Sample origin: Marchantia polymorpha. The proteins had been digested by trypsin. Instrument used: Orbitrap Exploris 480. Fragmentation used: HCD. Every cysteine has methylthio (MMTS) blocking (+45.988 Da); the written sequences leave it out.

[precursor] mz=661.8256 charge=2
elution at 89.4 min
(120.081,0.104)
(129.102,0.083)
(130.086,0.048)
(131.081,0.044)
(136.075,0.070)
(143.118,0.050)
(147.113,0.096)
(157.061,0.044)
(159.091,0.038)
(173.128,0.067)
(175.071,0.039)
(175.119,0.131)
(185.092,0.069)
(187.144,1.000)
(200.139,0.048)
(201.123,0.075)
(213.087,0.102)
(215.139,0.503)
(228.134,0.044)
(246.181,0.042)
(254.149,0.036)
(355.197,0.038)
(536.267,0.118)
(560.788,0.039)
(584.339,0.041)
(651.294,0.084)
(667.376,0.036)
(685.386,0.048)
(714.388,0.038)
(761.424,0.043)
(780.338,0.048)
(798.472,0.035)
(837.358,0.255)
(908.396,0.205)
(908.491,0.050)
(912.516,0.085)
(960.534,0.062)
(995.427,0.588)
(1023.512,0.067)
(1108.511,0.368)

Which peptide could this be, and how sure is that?
TIISAGEDCLVR
Confidence: very strong

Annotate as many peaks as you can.
m/z 173.128: int. IS-CO
m/z 175.119: y(1)
m/z 187.144: a(2)
m/z 201.123: int. IS
m/z 215.139: b(2)
m/z 536.267: y(4)
m/z 651.294: y(5)
m/z 780.338: y(6)
m/z 837.358: y(7)
m/z 908.396: y(8)
m/z 995.427: y(9)
m/z 1108.511: y(10)

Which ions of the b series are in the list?
b2.

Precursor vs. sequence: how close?
A theoretical m/z of 661.8258 puts the error at -0.3 ppm.